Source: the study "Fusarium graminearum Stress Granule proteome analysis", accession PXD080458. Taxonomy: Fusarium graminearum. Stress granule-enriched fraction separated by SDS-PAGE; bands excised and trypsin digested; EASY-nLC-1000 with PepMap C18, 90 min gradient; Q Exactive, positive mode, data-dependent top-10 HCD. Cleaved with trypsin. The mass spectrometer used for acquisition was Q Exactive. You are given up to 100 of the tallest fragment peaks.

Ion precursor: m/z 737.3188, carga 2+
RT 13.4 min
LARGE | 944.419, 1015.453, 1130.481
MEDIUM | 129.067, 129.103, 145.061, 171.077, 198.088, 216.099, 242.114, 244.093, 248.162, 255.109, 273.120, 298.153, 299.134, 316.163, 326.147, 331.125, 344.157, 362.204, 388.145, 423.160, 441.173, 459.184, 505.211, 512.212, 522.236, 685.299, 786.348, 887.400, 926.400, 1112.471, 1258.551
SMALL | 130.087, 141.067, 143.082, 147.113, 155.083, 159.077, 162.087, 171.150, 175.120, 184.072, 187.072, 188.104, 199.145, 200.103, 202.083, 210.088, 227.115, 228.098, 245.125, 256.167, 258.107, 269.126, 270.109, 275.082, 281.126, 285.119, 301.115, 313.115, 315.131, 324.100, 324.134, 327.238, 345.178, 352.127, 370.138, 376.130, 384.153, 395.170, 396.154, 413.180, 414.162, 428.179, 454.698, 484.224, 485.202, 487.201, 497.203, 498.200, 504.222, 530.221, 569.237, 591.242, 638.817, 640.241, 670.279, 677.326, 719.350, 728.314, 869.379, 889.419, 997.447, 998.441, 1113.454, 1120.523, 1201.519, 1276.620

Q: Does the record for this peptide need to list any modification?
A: Yes; carbamidomethylation on C12.

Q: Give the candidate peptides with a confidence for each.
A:
1) AGSGADAGTTYC(+57.02)NTK (confidence 0.99)

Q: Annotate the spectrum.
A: b2 (129.07); y1-H2O (129.10); y1-NH3 (130.09); internal GT-H2O (141.07); internal GS (145.06); y1 (147.11); internal GT (159.08); internal GSG-H2O (184.07); internal AD (187.07); a3 (188.10); b3-H2O (198.09); internal GSG (202.08); b3 (216.10); internal GAD (244.09); a4 (245.13); y2 (248.16); b4-H2O (255.11); internal ADA (258.11); b4 (273.12); internal C(+57.02)N (275.08); internal GADA (315.13); a5 (316.16); internal YC(+57.02) (324.10); b5-H2O (326.15); internal SGAD (331.13); b5 (344.16); y3-NH3 (345.18); y3 (362.20); internal C(+57.02)NT (376.13); b6-H2O (441.17); b6 (459.18); y4-H2O (504.22); y4-NH3 (505.21); b7-H2O (512.21); y4 (522.24); b7 (530.22); b8-H2O (569.24); b9-H2O (670.28); y5 (685.30); precursor-H2O^2+ (728.31); y6 (786.35); y7-H2O (869.38); y7 (887.40); y8-H2O (926.40); y8 (944.42); y9-H2O (997.45); y9 (1015.45); y10-H2O (1112.47); y10-NH3 (1113.45); y10 (1130.48); y11 (1201.52); y12 (1258.55)

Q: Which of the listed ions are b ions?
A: b2, b3, b4, b5, b6 and b7.

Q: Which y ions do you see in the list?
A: y1, y2, y3, y4, y5, y6, y7, y8, y9, y10, y11 and y12.

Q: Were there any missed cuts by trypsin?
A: Missed cleavages: none.

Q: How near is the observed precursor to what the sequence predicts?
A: Calculation gives m/z 737.3174, hence an error of +1.9 ppm.